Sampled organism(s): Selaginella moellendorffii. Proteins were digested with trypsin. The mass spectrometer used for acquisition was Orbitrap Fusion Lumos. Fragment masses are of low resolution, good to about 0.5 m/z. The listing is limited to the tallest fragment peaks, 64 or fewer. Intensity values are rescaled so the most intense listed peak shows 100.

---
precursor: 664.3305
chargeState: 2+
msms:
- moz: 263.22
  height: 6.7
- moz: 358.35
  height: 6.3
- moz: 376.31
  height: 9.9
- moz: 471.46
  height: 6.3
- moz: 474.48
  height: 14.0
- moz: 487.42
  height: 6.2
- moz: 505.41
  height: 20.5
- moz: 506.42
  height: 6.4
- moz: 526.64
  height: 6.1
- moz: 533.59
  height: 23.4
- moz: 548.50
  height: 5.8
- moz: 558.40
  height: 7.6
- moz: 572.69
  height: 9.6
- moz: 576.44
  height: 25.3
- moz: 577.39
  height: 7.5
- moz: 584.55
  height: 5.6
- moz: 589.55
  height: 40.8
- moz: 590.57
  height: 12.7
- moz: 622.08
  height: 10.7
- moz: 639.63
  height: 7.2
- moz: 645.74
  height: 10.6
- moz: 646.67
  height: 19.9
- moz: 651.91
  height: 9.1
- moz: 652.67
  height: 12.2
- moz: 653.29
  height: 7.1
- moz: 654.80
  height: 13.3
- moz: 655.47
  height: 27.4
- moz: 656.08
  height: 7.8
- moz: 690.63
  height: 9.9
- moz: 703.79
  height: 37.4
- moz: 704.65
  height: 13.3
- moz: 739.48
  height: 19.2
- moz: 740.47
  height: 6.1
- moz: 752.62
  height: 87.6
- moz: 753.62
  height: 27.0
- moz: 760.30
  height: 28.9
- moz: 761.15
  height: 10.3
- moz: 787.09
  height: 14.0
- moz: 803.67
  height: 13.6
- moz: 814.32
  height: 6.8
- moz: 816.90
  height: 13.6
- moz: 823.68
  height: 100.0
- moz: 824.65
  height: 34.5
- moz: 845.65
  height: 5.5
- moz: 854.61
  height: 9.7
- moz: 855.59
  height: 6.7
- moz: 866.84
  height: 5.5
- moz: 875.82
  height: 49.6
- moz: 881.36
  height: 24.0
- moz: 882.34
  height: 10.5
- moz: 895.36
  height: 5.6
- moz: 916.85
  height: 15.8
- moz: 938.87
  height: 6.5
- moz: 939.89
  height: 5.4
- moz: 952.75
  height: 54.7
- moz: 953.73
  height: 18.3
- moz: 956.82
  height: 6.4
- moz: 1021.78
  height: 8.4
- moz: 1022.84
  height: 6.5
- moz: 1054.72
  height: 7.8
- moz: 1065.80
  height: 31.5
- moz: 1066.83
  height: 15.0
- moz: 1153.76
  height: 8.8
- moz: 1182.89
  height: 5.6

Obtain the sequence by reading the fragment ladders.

Neutral precursor mass: 1326.646 Da, from m/z 664.3305 at charge 2+.

Beginning at water plus a proton (19.018), read the y ions from the C-terminus:
y 474.48: +455.46 = residues not identified by this step
y 589.55: +115.07 = D
y 752.62: +163.07 = Y
y 823.68: +71.06 = A
y 952.75: +129.07 = E
y 1065.80: +113.05 = L/I
Going from the last y ion to the whole peptide (MH+): 261.85 = a mass that would fit D + F, or D + M(+15.99), or M + M, or V + Y

Beginning at a proton (1.007), read the b ions from the N-terminus:
b2 263.22: +262.21 = a mass that would fit D + F, or D + M(+15.99), or M + M, or V + Y
b3 376.31: +113.09 = L/I
b4 505.41: +129.10 = E
b5 576.44: +71.03 = A
b6 739.48: +163.04 = Y
b7 854.61: +115.13 = D
b9 1054.72: +200.11 = a mass that would fit A + E, or C + P, or L/I + S, or T + V
b10 1153.76: +99.04 = V
Delta mass, final b ion to full peptide (MH+ minus water): 155.88 = R

These singly charged ions give only part of the sequence: [262.21]LEAYD[200.11]VR. L is written for L/I.

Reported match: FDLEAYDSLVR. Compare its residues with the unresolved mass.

FD accounts for the 262.21 gap (calc. 262.095).
SL accounts for the 200.11 gap (calc. 200.116).
Total: 1326.646 Da calculated, 1326.646 Da from the precursor.

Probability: 0.99
Interpreted peaks: 263.22 -> b2; 358.35 -> b3-H2O; 376.31 -> b3; 474.48 -> y4; 487.42 -> b4-H2O; 505.41 -> b4; 506.42 -> b4 iso1; 533.59 -> y9^2+; 548.50 -> a5; 558.40 -> b5-H2O; 576.44 -> b5; 577.39 -> b5 iso1; 589.55 -> y5; 590.57 -> y5 iso1; 655.47 -> parent-H2O^2+; 739.48 -> b6; 740.47 -> b6 iso1; 752.62 -> y6; 753.62 -> y6 iso1; 823.68 -> y7; 824.65 -> y7 iso1; 854.61 -> b7; 855.59 -> b7 iso1; 952.75 -> y8; 953.73 -> y8 iso1; 1054.72 -> b9; 1065.80 -> y9; 1066.83 -> y9 iso1; 1153.76 -> b10